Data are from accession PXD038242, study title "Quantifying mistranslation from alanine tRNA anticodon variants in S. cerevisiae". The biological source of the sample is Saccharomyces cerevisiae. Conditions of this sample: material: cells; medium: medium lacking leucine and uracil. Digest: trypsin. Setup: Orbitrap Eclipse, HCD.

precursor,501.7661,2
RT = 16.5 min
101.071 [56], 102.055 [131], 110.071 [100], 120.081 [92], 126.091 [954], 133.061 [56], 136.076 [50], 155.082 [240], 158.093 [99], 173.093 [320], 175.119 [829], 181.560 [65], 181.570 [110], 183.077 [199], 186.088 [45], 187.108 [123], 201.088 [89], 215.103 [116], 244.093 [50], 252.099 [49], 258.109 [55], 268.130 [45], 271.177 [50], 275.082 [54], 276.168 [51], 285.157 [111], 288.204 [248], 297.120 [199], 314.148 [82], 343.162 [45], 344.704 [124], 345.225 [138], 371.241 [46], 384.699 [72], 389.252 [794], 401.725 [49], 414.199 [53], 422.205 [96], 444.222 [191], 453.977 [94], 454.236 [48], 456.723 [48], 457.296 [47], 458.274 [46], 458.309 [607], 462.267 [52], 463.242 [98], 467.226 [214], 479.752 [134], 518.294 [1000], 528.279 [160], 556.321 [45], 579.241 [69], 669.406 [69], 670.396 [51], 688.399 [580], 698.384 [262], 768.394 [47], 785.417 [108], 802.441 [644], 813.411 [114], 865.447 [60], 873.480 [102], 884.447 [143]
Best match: EANK[Acetyl]ETLR
Conf.: 99%
Modifications: acetylation on K4 | Error: +3.5 ppm | Bond coverage: 7 of 7 | Protein's organism: Saccharomyces cerevisiae | Observed mass: 1001.518 Da | Residues whose order the peaks leave open: none
Ions assigned: a1 (102.06) | K(ac)-NH3 immonium (126.09) | y1-NH3 (158.09) | a2 (173.09) | y1 (175.12) | b2-H2O (183.08) | internal AN (186.09) | b2 (201.09) | y2-NH3 (271.18) | internal NK[Acetyl] (285.16) | y2 (288.20) | b3-H2O (297.12) | y5++ (344.70) | y3-H2O (371.24) | y3 (389.25) | y6++ (401.73) | internal NK[Acetyl]E (414.20) | b4-H2O (467.23) | y4 (518.29) | y5-H2O (670.40) | y5 (688.40) | y6-NH3 (785.42) | y6 (802.44) | y7 (873.48)